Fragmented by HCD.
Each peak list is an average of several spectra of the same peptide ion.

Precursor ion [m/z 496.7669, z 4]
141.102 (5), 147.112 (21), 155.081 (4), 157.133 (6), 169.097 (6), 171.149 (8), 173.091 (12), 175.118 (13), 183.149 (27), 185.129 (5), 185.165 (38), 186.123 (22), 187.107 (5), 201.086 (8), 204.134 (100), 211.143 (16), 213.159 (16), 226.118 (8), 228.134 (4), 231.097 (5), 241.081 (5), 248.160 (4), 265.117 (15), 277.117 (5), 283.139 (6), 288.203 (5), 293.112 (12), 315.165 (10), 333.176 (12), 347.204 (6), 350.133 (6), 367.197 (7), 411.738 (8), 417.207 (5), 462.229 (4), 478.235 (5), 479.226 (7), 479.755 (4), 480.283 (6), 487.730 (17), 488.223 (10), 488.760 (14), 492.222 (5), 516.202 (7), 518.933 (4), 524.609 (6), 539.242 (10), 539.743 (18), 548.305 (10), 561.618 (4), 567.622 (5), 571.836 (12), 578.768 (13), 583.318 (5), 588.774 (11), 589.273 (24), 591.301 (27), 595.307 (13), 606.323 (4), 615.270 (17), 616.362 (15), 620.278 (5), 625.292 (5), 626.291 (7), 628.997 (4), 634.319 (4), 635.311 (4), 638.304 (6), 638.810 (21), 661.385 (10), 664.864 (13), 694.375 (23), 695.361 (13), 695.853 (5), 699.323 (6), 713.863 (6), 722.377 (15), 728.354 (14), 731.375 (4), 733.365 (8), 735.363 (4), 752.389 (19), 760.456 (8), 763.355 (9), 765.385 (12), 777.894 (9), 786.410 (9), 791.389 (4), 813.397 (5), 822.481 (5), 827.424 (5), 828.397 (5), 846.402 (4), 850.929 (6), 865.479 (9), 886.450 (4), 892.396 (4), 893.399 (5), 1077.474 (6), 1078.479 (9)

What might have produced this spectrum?
VLAEQN[Deamidated]ADVRRDPASLTK
Confidence: 0.99

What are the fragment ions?
  147.11 y1+
  248.16 y2+
  616.36 y6+
  571.84 y10++
  664.86 y12++
  722.38 y13++
  786.41 y14++
  524.61 y14+++
  850.93 y15++
  567.62 y15+++
  886.45 y16++
  591.30 y16+++
  629.00 y17+++
  213.16 b2+
  733.37 b13++
  713.86 y13-NH3++
  777.89 y14-NH3++
  638.30 b6-H2O+
  185.17 a2+

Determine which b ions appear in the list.
b2 and b13.

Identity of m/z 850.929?
At m/z 850.929 the ion is y15++, which denotes the last 15 residues (EQNADVRRDPASLTK), charge 2+.

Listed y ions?
y1, y2, y6, y10, y12, y13, y14, y15, y16 and y17.